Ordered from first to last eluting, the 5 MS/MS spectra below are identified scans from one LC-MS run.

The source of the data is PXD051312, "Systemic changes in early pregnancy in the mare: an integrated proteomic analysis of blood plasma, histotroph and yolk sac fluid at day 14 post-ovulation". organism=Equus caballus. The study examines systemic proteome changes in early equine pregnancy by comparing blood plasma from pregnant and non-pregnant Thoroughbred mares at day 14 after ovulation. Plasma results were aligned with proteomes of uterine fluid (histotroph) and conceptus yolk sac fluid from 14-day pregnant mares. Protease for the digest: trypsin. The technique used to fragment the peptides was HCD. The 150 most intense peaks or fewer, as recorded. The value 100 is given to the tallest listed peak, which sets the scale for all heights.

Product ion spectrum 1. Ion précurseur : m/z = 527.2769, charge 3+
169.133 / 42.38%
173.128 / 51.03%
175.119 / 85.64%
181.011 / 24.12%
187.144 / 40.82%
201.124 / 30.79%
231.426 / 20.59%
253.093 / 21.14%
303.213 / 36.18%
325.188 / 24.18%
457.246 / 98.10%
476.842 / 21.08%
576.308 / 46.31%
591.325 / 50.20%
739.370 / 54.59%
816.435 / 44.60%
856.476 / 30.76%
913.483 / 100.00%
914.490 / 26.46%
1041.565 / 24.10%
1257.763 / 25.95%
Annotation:
175.119 → y1
303.213 → y2
325.188 → internal PVQ
457.246 → y9^2
576.308 → y11-18^2
591.325 → y6
816.435 → y8
913.483 → y9
914.490 → y9+i
Suggested sequence: (+42.01)-ATPVQQPPQSGSGKR - high, 90%
Mods: acetylation on the N-terminus
Chemical formula: C66H110N22O23

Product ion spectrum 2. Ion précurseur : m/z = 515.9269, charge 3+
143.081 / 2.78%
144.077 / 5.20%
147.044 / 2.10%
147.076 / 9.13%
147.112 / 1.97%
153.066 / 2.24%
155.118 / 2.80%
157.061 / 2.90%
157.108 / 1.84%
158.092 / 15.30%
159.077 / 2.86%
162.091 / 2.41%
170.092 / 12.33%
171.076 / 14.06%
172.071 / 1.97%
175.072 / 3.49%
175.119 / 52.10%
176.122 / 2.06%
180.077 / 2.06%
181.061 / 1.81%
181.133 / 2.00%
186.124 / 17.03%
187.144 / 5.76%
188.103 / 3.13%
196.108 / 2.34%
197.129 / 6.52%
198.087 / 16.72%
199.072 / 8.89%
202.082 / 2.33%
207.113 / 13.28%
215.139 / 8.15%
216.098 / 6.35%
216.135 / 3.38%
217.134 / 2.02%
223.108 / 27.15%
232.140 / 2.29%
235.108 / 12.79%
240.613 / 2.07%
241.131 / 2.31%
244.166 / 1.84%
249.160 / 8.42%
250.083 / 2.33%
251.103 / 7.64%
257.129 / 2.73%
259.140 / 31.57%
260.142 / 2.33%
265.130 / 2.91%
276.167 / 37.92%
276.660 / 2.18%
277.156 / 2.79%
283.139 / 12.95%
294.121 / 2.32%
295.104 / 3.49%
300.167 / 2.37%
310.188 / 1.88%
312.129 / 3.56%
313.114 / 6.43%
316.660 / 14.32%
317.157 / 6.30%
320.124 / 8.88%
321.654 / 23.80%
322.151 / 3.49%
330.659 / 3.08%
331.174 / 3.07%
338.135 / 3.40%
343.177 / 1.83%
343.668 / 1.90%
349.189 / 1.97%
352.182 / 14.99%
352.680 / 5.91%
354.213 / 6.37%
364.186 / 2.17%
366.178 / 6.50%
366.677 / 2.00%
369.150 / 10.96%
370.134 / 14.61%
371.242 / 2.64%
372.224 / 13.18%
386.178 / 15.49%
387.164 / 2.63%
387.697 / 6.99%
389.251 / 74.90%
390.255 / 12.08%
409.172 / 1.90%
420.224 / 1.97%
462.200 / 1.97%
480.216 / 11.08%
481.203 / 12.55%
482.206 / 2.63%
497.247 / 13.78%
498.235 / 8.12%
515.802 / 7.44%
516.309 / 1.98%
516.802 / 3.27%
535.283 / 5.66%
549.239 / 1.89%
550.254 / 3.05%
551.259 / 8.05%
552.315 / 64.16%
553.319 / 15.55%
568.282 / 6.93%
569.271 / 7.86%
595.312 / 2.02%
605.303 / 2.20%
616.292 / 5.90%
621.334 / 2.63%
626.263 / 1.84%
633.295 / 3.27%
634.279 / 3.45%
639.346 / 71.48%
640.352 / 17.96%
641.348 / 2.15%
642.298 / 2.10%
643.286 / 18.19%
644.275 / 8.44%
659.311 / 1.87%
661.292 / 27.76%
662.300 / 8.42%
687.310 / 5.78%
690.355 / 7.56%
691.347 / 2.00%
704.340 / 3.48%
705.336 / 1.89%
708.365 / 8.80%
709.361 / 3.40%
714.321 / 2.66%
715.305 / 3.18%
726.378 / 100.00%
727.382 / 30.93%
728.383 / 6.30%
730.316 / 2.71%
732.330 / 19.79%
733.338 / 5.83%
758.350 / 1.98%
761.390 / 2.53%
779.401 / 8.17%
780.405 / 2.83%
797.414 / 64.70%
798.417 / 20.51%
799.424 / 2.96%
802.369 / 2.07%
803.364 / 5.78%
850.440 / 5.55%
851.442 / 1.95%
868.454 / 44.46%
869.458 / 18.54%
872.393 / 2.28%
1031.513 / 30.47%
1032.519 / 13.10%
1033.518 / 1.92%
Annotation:
143.081 → internal AA
144.077 → internal NG-28
147.076 → internal SS-28
157.061 → internal SS-18
157.108 → y1-18
158.092 → y1-17
159.077 → internal AS
172.071 → internal NG
175.072 → internal SS
175.119 → y1
176.122 → y1+i
186.124 → y3-18^2
187.144 → internal LT-28
188.103 → a2
197.129 → internal LT-18
198.087 → b2-18
199.072 → b2-17
202.082 → internal SN
207.113 → internal YA-28
215.139 → internal LT
216.098 → b2
223.108 → internal SY-28
235.108 → internal YA
249.160 → internal YL-28
251.103 → internal SY
259.140 → y2-17
260.142 → y2-17+i
276.167 → y2
276.660 → y4^2
277.156 → internal YL
300.167 → internal NGK
312.129 → b3-18
313.114 → b3-17
320.124 → internal SSY-18
330.659 → b6-18^2
338.135 → internal SSY
349.189 → internal GKY
364.186 → internal SYL
366.178 → b7-18^2
366.677 → b7-18^2+i
369.150 → b4-18
370.134 → b4-17
371.242 → y3-18
372.224 → y3-17
387.164 → b4
389.251 → y3
390.255 → y3+i
409.172 → internal ASSY
420.224 → internal GKYA
497.247 → b5-18
498.235 → b5-17
535.283 → y4-17
552.315 → y4
553.319 → y4+i
621.334 → y5-18
639.346 → y5
640.352 → y5+i
661.292 → b6-17
662.300 → b6-17+i
708.365 → y6-18
726.378 → y6
727.382 → y6+i
728.383 → y6+2i
732.330 → b7-17
733.338 → b7-17+i
779.401 → y7-18
780.405 → y7-18+i
797.414 → y7
798.417 → y7+i
799.424 → y7+2i
803.364 → b8-17
850.440 → y8-18
851.442 → y8-18+i
868.454 → y8
869.458 → y8+i
1031.513 → y9
1032.519 → y9+i
1033.518 → y9+2i
Suggested sequence: QSNGKYAASSYLTR - very high, 99%
Mods: none
Chemical formula: C66H104N20O23

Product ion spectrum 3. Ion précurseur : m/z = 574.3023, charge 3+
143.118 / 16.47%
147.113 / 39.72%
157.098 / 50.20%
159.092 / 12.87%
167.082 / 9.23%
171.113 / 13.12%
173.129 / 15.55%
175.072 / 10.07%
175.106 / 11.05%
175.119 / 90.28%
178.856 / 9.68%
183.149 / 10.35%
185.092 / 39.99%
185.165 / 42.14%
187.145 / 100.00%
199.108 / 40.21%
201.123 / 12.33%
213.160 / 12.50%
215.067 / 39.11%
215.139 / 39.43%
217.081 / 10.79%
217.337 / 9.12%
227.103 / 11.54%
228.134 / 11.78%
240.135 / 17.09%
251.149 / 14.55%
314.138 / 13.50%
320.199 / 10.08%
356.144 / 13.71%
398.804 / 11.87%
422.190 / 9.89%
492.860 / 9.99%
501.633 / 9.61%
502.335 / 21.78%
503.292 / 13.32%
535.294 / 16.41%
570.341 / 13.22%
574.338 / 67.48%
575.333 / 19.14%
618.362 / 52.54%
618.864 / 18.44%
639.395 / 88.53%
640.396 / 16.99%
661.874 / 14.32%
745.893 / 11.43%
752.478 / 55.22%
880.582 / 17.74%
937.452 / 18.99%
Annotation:
175.119 → y1
215.067 → b2
320.199 → y5^2
356.144 → internal PEE
502.335 → y4
618.362 → y10^2
618.864 → y10^2+i
639.395 → y5
640.396 → y5+i
661.874 → y11^2
752.478 → y6
880.582 → y7
Suggested sequence: (+42.01)-GDSPSPEEKLHLITR - very high, 99%
Mods: acetylation on the N-terminus
Chemical formula: C74H121N21O26

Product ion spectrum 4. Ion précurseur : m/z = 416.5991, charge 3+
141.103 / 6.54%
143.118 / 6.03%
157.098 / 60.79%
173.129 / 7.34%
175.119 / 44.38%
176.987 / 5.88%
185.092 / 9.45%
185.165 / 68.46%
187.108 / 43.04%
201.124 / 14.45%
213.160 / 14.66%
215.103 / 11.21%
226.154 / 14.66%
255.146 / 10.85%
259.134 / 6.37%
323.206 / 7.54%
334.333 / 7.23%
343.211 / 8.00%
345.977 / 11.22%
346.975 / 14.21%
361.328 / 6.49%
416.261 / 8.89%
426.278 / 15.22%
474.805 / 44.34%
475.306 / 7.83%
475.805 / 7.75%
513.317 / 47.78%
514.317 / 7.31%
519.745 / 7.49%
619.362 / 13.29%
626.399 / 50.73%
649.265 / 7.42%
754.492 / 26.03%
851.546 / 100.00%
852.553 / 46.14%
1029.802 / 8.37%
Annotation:
157.098 → internal SP-28
173.129 → internal LS-28
175.119 → y1
185.092 → internal SP
185.165 → a2
201.124 → internal LS
213.160 → b2
226.154 → internal PK
255.146 → y2-17
323.206 → internal PPK
343.211 → y3
426.278 → y8^2
474.805 → y9^2
475.306 → y9^2+i
475.805 → y9^2+2i
513.317 → y5
514.317 → y5+i
626.399 → y6
754.492 → y7
851.546 → y8
852.553 → y8+i
Suggested sequence: VLSPPKLGLAPR - very high, 99%
Mods: none
Chemical formula: C58H102N16O14

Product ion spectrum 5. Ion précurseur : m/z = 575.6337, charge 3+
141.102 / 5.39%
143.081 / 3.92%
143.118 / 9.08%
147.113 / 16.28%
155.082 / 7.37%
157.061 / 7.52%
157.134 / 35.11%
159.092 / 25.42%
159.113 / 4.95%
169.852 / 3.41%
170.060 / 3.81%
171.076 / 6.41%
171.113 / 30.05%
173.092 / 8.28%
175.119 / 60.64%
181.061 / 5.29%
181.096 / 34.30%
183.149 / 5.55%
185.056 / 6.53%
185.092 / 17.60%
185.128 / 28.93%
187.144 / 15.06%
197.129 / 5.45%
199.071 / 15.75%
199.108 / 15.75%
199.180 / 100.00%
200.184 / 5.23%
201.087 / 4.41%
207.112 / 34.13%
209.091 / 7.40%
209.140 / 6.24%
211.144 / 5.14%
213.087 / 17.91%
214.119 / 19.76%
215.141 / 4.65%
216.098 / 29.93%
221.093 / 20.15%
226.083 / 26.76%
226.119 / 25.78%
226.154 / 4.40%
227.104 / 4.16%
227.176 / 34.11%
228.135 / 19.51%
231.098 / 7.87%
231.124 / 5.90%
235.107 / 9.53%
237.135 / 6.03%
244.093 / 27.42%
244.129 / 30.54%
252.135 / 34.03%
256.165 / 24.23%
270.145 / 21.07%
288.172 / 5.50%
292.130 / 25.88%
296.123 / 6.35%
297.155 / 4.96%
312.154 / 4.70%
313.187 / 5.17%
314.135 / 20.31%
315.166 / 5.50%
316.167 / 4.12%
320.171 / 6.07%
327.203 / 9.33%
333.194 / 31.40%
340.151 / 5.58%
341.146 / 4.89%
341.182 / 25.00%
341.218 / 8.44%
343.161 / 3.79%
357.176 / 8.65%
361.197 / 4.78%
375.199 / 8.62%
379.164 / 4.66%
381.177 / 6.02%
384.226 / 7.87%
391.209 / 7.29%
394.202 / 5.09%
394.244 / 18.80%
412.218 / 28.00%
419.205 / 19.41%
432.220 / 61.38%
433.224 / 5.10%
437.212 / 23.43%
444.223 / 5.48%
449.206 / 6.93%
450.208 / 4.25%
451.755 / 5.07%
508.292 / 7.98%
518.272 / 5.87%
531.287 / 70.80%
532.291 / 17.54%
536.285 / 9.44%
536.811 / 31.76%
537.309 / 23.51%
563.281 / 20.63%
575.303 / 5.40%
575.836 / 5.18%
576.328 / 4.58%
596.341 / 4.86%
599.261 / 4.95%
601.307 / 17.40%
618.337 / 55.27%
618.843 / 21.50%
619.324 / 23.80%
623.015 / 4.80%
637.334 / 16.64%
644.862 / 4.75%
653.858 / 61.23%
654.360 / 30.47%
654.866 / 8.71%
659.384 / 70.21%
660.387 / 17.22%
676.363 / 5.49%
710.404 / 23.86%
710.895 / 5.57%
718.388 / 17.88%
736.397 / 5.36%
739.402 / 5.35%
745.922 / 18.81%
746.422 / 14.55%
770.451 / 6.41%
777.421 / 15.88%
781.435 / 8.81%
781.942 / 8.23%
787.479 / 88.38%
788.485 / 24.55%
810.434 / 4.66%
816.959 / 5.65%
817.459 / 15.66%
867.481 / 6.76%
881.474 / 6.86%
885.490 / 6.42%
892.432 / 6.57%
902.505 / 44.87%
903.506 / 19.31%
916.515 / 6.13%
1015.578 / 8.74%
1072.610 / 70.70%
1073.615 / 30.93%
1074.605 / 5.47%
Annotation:
147.113 → y1
159.092 → imm. W
173.092 → a2
201.087 → b2
333.194 → y2
419.205 → b4-18
437.212 → b4
444.223 → y3-18
518.272 → b5-18
536.285 → b5
563.281 → y4
619.324 → b6-18
637.334 → b6
676.363 → y5
718.388 → b7-18
736.397 → b7
777.421 → y6
892.432 → y7
Suggested sequence: EAVHVTVPDTITEWK - high, 90%
Mods: none
Chemical formula: C78H121N19O25
Probable co-eluting peptide: IINEPTAAAIAYGLDKKVGAER, charge 4, m/z 575.82; its peaks: y1 175.119, b2 227.176, b3 341.218, y3 375.199, y4 432.220, y5 531.287, y6 659.384, b7 739.402, y7 787.479, b8 810.434, b9 881.474, y8 902.505, y10 1072.610